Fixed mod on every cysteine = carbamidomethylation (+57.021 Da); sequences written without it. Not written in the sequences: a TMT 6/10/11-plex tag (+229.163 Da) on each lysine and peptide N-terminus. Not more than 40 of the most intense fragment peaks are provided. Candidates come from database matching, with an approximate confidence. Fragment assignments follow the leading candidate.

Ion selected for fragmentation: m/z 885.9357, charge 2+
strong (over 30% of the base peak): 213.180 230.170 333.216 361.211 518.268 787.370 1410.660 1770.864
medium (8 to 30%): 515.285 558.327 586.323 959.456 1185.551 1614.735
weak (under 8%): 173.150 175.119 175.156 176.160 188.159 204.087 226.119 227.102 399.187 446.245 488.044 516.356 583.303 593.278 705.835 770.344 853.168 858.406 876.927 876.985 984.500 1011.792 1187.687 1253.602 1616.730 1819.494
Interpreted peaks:
175.119 y1 +R
518.268 y6
787.370 y9 +PGD
858.406 y10 +A
959.456 y11 +T
1185.551 y13 +PE
593.278 y13²⁺
1410.660 y16 +PGA
705.835 y16²⁺
361.211 b1 +M
515.285 b3 +PG
586.323 b4 +A
984.500 b8
1253.602 b11 +PGD
770.344 y9-NH3
333.216 a1
558.327 a4
876.927 precursor-H2O²⁺
1770.864 precursor
226.119 internal-PGA
227.102 internal-PE
399.187 internal-APET
230.170 whole tag
Potential peptides:
1. MPGAPETAPGDGAGASR, probability 99%
Chemical formula: C70[13C]4H120N21[15N]O26S
Theoretical neutral mass: 1769.8569 Da
Cleavages seen: 8 of 16
Protein match: Rho-associated protein kinase 2 (ROCK2, O75116)
Organism: Homo sapiens
Neutral mass: 1769.857 Da

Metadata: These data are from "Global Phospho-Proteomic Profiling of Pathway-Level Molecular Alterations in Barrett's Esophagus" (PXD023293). This one is from Homo sapiens. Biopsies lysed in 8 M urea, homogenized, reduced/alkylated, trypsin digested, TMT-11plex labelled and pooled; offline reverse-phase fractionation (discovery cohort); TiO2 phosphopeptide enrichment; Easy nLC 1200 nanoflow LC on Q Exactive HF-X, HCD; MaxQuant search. The sample: material: esophageal biopsy; multiplexed: Barrett's esophagus, paired adjacent normal and non-Barrett's control biopsies. Protein digestion was performed with trypsin. Tandem mass spectra were obtained on Q Exactive HF-X. Fragments with a clear isotope pattern were recalculated as singly charged ions.